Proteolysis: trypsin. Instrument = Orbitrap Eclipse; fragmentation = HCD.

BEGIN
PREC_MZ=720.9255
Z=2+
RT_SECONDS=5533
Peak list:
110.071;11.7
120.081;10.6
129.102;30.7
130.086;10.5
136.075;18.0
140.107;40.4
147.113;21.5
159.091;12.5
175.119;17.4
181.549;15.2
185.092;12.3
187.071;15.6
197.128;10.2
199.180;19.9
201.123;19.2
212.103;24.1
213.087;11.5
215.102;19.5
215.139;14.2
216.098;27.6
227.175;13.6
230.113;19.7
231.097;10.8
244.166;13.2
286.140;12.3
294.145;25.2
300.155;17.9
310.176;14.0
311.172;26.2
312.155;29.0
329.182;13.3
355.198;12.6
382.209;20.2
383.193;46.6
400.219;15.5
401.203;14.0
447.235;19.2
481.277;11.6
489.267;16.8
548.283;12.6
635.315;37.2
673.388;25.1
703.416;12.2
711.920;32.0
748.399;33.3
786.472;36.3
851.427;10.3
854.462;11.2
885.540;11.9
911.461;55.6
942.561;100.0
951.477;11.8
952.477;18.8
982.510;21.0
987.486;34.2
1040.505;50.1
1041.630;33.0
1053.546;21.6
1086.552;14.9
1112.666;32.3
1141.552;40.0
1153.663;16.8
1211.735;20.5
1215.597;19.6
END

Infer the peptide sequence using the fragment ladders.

Precursor (2+) at m/z 720.9255: neutral mass 1439.836 Da.

y ladder, starting at 19.018 for water plus a proton, read from the C-terminus:
y1 147.113: +128.095 = K
y? 489.267: +342.154 = a gap that this step does not resolve
y? 673.388: +184.121 = possibly A + L/I
y? 786.472: +113.084 = L/I
y? 885.540: +99.068 = V
y? 942.561: +57.021 = G
y? 1041.630: +99.069 = V
y? 1112.666: +71.036 = A
y? 1211.735: +99.069 = V
From the end of the y ladder to the whole peptide (MH+): 229.11 = possibly Q + T

The b ions, taken from the N-terminus, build up from a proton (1.007):
b2 230.113: +229.106 = possibly Q + T
b3 329.182: +99.069 = V
b4 400.219: +71.037 = A

Sequence with mass gaps: <229.106>VAVGVL<184.121><342.154>K. Each L may be isoleucine.

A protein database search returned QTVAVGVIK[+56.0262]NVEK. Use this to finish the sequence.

Gap 229.106 -> QT (229.106)
Gap 184.121 -> K[+56.0262] (184.121)
Gap 342.154 -> NVE (342.154)
Whole peptide: calculated 1439.835 Da, measured 1439.836.

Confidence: high, 90%
Annotated peaks: y1 147.113; y4 489.267; y5 673.388; y6 786.472; y7 885.540; y8 942.561; y9 1041.630; y10 1112.666; y11 1211.735; b2 230.113; b3 329.182; b4 400.219; y1-18 129.102; y1-17 130.086; b2-18 212.103; b2-17 213.087; b3-18 311.172; b3-17 312.155; b4-18 382.209; b4-17 383.193; b5-18 481.277; precursor-18^2 711.920